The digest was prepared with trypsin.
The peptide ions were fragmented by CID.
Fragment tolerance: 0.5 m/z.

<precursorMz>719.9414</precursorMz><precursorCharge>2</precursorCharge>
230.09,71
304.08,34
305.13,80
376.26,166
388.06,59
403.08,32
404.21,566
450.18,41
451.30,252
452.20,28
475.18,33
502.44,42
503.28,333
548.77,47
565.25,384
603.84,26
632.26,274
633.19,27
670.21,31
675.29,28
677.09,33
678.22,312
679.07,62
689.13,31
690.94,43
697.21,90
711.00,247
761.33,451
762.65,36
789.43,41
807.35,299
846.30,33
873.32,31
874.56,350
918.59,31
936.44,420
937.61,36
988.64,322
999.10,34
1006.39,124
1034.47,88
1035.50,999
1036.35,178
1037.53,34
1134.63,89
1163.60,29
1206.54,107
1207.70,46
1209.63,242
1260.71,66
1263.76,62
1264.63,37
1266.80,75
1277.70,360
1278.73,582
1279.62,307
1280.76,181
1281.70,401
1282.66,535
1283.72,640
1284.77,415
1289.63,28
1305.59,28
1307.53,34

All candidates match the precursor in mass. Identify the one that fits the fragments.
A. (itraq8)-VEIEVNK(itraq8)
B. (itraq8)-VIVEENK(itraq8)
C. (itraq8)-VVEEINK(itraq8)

The answer is C. Matched b and y ions: 6 for A, 6 for B and 12 for C.

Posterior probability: 99%
Peak identities:
- y1, 451.30
- y2, 565.25
- y3, 678.22
- y4, 807.35
- y5, 936.44
- y6, 1035.50
- b1, 404.21
- b2, 503.28
- b3, 632.26
- b4, 761.33
- b5, 874.56
- y4-18, 789.43
- a1, 376.26
- a2, 475.18
- prec-18^2, 711.00
- y1 isotope, 452.20
- b3 isotope, 633.19
- y3 isotope, 679.07
- y5 isotope, 937.61
- y6 isotope, 1036.35